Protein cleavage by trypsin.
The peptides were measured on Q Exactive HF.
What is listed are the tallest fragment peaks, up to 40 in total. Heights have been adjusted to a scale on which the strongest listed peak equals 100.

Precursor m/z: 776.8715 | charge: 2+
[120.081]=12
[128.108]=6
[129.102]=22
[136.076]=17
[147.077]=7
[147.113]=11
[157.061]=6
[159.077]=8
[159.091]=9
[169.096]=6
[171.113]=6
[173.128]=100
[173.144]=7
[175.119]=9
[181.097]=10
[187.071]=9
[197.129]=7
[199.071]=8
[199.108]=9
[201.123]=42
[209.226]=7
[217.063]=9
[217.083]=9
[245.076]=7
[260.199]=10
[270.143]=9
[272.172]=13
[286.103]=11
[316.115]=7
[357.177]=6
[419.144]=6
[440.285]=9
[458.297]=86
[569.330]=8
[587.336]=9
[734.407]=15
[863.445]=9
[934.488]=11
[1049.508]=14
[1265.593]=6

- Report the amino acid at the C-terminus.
  Lysine, written K.

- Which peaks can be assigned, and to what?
  imm(F) (120.081), y1-H2O (129.102), y1 (147.113), internal-DA-CO (159.077), internal-PT-CO (171.113), a2 (173.128), internal-PT-H2O (181.097), internal-DA (187.071), internal-SE-H2O (199.071), internal-PT (199.108), b2 (201.123), internal-SE (217.083), internal-ED (245.076), y2 (260.199), b3-H2O (270.143), internal-EDA (316.115), b4-H2O (357.177), internal-SSED (419.144), y4-H2O (440.285), y4 (458.297), y5-H2O (569.330), y5 (587.336), y6 (734.407), y7 (863.445), y8 (934.488), y9 (1049.508), y11 (1265.593)

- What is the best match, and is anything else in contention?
  - SLSSEDAEFEPTLK (confident)

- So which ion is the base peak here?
  What appears at m/z 173.128 is a2, namely the first 2 residues (SL), charge 1+, minus CO.

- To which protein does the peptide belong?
  HHE domain protein (AFUA_8G01530, Q4WB97, Aspergillus fumigatus), residues 125 to 138.